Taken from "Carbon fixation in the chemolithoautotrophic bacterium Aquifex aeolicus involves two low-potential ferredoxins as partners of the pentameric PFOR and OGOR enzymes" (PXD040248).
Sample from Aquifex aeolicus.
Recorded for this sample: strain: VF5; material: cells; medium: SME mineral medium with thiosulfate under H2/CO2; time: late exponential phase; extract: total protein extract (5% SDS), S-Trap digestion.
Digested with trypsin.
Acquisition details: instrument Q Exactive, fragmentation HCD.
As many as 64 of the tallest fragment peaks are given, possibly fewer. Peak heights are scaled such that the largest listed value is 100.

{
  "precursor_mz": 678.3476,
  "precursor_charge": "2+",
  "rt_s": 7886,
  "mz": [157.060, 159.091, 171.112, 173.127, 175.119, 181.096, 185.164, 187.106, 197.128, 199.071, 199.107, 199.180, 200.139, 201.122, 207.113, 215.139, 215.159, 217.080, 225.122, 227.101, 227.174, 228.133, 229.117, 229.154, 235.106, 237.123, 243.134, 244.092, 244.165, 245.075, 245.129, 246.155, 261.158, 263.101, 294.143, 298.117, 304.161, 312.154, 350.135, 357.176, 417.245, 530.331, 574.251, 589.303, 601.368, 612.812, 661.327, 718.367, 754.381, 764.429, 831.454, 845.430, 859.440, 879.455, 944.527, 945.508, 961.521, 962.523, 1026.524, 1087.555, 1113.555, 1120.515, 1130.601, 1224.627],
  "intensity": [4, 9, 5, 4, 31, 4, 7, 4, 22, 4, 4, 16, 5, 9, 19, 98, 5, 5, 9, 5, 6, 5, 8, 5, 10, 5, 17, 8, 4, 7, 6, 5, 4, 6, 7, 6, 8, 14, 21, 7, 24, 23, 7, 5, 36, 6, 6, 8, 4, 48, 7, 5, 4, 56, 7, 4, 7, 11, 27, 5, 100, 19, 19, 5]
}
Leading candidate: EISFDYAILER
Conf.: 0.99
Modifications: none
Elemental formula: C62H94N14O20
Precursor mass error: +2.8 ppm
Explained intensity: 68%
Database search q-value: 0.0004
Precursor neutral mass: 1354.681 Da
Stretches of unproven order: E1-I2
Explained peaks: y1 +R (175.119), y2 +E (304.161), y3 +L (417.245), y4 +I (530.331), y5 +A (601.368), y6 +Y (764.429), y7 +D (879.455), y8 +F (1026.524), y9 +S (1113.555), b2 +EI (243.134), b2-H2O (225.122), b3-H2O (312.154), b5-H2O (574.251), a2 (215.139), int IS-CO (173.127), int IL-CO (199.180), int IS (201.122), int SF-CO (207.113), int IL (227.174), int SF (235.106), int FD (263.101), int SFD (350.135)